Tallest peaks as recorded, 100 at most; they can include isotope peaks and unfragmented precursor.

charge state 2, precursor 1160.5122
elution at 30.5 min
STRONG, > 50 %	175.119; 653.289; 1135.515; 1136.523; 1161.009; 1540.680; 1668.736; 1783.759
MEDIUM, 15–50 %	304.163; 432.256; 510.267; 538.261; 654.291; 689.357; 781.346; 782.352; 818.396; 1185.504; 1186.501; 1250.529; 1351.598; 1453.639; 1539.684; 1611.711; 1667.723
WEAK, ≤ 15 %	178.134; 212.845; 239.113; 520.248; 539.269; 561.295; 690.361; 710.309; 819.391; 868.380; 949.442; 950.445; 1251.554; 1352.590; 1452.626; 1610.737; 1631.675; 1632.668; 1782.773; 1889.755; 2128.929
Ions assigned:
175.119: y1
304.163: y2
432.256: y3
561.295: y4
689.357: y5
818.396: y6
949.442: y7
1135.515: y8
1250.529: y9
1351.598: y10
1452.626: y11
1539.684: y12
1610.737: y13
1667.723: y14
1782.773: y15
538.261: b5
653.289: b6
710.309: b7
781.346: b8
868.380: b9
1185.504: b12
1631.675: b15
520.248: b5-H2O
510.267: a5
239.113: TH internal
539.269: b5 isotope
654.291: b6 isotope
690.361: y5 isotope
782.352: b8 isotope
950.445: y7 isotope
1136.523: y8 isotope
1186.501: b12 isotope
1352.590: y10 isotope
1632.668: b15 isotope
Hits:
#1 LGETHDGASTTDWMEQEKER - 99%
PTMs: none; Calculated mass: 2319.0074 Da; Precursor error: +1.1 ppm; Backbone bonds with an ion: 15 of 19; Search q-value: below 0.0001; Protein: Elongation factor G (fusA, A0A4Y4B0X9); Measured neutral mass: 2319.010 Da; Order not shown by the fragments: L1-H5

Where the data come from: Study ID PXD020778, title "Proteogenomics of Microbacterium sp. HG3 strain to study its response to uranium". Organism: Microbacterium sp. Proteins were proteolysed with trypsin. Source instrument: Q Exactive HF.